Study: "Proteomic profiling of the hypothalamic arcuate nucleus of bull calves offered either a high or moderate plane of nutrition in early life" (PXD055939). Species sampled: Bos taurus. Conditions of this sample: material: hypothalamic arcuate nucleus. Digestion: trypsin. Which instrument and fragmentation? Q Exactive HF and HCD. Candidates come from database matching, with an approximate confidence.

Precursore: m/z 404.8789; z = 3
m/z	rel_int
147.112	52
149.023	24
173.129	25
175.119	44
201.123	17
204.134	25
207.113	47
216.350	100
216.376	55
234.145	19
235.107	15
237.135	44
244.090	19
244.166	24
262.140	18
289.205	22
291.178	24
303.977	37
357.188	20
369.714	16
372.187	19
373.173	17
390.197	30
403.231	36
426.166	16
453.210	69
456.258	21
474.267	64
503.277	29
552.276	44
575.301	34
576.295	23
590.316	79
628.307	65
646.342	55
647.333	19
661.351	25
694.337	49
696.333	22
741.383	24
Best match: VHSEVASLQDK
Probability correct: 0.99
Modified residues: none | Chemical formula: C51H85N15O19 | Error: +0.2 ppm | Intensity explained: 31% | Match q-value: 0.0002 | Source protein: Acyl-coenzyme A thioesterase 9, mitochondrial (ACOT9, Q3SWX2) | Taxon: Bos taurus | Observed mass: 1211.615 Da | Order not shown by the fragments: V1-H2, S3-E4
Ions assigned:
147.112  y1
237.135  b2
262.140  y2
372.187  y3-H2O
373.173  y3-NH3
390.197  y3
453.210  b4
503.277  y4
552.276  b5
590.316  y5
661.351  y6